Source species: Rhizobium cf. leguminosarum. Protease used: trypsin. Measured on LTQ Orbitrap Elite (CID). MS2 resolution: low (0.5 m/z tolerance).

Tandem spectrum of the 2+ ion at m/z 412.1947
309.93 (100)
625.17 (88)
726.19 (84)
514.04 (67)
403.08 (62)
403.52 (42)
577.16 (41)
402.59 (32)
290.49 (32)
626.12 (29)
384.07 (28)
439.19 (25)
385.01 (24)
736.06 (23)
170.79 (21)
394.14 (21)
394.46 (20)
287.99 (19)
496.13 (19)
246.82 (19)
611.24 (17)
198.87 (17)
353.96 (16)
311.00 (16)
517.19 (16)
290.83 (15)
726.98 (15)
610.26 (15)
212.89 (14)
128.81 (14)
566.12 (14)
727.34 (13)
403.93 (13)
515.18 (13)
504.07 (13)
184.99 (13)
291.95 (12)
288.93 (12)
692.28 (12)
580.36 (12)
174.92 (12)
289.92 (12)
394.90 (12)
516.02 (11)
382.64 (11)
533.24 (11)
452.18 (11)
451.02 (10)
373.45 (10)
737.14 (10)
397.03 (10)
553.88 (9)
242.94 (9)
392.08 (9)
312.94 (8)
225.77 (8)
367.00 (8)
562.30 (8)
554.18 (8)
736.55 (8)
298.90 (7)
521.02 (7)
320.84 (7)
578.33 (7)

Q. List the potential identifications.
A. PTADEYK
How sure: high, 95%

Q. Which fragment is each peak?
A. b2 = 198.87, y2 = 309.93, b4-H2O = 367.00, precursor-H2O^2+ = 403.08, y3 = 439.19, b5 = 514.04, b5 isotope = 515.18, y4 = 554.18, y5 = 625.17, y5 isotope = 626.12, y6 = 726.19

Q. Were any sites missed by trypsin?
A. The peptide contains none.

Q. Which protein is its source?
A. Amino acid ABC transporter (A4U53_07850, A0A179BAF7, Rhizobium leguminosarum), residues 162 to 168 (shared; other genes: 17).

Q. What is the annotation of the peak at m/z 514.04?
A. The signal at m/z 514.04 corresponds to b5, namely the first 5 residues (PTADE), charge 1+.